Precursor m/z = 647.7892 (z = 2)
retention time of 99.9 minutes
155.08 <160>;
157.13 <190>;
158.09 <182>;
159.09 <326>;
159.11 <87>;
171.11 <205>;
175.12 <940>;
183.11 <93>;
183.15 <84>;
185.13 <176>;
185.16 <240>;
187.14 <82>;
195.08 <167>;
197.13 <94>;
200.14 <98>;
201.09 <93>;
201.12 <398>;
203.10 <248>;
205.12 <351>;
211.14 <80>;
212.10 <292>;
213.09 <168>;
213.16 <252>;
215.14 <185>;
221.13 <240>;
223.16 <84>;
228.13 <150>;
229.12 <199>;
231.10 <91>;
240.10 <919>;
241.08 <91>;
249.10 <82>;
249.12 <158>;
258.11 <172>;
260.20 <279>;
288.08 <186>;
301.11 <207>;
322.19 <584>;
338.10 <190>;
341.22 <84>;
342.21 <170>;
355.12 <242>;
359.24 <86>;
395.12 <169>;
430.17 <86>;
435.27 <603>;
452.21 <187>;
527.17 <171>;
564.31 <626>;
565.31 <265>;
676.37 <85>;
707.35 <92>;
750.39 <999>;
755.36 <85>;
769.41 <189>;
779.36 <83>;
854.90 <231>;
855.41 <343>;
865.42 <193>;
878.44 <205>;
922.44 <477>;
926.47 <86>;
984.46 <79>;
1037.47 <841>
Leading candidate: EQDGDWELFR (99%)
Modified residues: none
Formula: C57H79N15O20
Theoretical neutral mass: 1293.5626 Da
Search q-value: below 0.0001
Protein: Uncharacterized protein (SPOA0083, Q5LLE4)
Observed mass: 1293.564 Da
Order not fixed by the main ion series: E1-Q2
Peak labels: 158.09 [y1-NH3] | 159.09 [imm(W)] | 175.12 [y1] | 240.10 [b2-H2O] | 241.08 [b2-NH3] | 258.11 [b2] | 288.08 [DGD internal] | 301.11 [QDG internal] | 322.19 [y2] | 355.12 [b3-H2O] | 435.27 [y3] | 527.17 [b5-H2O] | 564.31 [y4] | 750.39 [y5] | 865.42 [y6] | 922.44 [y7] | 1037.47 [y8]

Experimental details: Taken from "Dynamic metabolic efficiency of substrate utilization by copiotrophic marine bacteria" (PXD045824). Species listed for the study: Alteromonas macleodii and Ruegeria pomeroyi DSS-3. Conditions of this sample: strain: DSS-3; material: cells; medium: acetate. Proteins were digested with trypsin. Which instrument? Orbitrap Fusion.